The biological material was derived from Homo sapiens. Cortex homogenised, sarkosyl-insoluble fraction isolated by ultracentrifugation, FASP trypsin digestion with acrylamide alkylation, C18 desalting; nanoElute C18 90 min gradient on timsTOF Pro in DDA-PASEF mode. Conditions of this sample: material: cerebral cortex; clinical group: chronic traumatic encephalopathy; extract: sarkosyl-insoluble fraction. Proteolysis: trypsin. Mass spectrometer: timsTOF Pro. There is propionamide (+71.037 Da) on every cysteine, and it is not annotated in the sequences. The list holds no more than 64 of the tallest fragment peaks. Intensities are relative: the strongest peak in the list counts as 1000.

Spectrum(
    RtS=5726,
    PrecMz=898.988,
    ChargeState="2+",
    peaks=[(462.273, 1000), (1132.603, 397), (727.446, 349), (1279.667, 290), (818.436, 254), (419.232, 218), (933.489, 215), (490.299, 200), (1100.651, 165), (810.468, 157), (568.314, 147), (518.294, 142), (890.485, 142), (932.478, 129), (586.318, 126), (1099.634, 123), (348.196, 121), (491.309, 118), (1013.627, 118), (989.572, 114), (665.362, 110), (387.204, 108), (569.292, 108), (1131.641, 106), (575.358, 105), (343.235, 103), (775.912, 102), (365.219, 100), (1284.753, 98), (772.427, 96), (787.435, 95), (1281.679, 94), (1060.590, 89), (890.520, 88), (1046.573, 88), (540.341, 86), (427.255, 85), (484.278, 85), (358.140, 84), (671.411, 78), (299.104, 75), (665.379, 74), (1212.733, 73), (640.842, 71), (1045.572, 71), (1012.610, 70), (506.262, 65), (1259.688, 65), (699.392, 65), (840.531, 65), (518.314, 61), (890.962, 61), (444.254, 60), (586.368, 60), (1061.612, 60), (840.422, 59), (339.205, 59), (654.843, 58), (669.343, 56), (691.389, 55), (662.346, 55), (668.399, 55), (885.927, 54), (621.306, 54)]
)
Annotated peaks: 365.219 (y3) | 462.273 (y4) | 575.358 (y5) | 818.436 (y7) | 932.478 (y8) | 1045.572 (y9) | 1132.603 (y10) | 1279.667 (y11) | 775.912 (y14++) | 348.196 (b3) | 518.294 (b5) | 665.362 (b6) | 387.204 (b4-H2O) | 490.299 (a5) | 890.485 (p-NH3++) | 419.232 (internal TGLF) | 1046.573 (y9 isotope)
Top candidate: FVTGLFSLNQDIPAFK
How sure: 0.99
Elemental formula: C86H129N19O23
Calculated monoisotopic mass: 1795.9509 Da
Matched intensity: 45%
Bonds covered: 10 of 15
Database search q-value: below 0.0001
Protein: Exportin-1 (XPO1, O14980)
Residues: 997-1012
Neutral mass: 1795.961 Da
Specificity: one end was not made by the enzyme
Stretches of unproven order: F1-V2, G4-L5, Q10-D11, A14-K16